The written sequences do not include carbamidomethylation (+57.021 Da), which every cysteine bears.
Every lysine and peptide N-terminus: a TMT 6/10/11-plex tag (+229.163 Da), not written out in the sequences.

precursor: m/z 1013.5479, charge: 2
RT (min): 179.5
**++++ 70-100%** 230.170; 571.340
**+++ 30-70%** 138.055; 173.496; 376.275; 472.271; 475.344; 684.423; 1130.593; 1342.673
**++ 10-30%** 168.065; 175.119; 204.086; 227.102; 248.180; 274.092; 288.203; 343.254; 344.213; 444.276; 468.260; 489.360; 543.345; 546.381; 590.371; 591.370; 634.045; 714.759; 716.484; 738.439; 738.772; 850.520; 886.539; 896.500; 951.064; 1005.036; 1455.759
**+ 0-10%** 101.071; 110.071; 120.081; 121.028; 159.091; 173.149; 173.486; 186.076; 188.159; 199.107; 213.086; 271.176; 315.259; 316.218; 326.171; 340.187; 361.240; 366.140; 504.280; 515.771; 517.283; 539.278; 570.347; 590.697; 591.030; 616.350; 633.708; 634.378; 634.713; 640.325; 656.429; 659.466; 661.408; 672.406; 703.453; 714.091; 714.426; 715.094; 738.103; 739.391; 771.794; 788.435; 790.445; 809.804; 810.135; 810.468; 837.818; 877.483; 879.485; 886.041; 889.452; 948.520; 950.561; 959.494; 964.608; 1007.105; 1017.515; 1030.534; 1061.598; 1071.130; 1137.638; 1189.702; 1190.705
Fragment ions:
immonium Q 101.07
immonium W 159.09
y1 175.12
tag ion 230.17
y2-NH3 271.18
y2 288.20
a1 316.22
internal IPD 326.17
b1 344.21
a2 444.28
b2 472.27
y4 504.28
a3 543.35
b3 571.34
a4 656.43
b4 684.42
y8 889.45
b6 896.50
prec-NH3++ 1005.04
y9 1017.52
y10 1130.59
b8 1137.64
y12 1342.67
y13 1455.76
Proposed sequence: NQVIPDLQAAGWSELR
Match probability: 99%
Formula: C87[13C]4H145N24[15N]O27; Calculated mass: 2025.0846 Da; Error: -1.7 ppm; Share of listed intensity explained: 42%; Bonds covered: 10 of 15; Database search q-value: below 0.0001; Order not shown by the fragments: P5-D6, A9-W12, S13-E14

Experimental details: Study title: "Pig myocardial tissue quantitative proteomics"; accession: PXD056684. The sample material stems from Sus scrofa domesticus. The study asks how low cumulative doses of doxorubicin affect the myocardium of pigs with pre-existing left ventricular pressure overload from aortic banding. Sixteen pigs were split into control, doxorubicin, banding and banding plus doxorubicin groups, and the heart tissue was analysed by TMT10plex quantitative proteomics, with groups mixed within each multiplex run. Conditions of this sample: strain: Large White; material: myocardial tissue. Enzymatic digestion was performed using trypsin. Instrument: Orbitrap Fusion, HCD.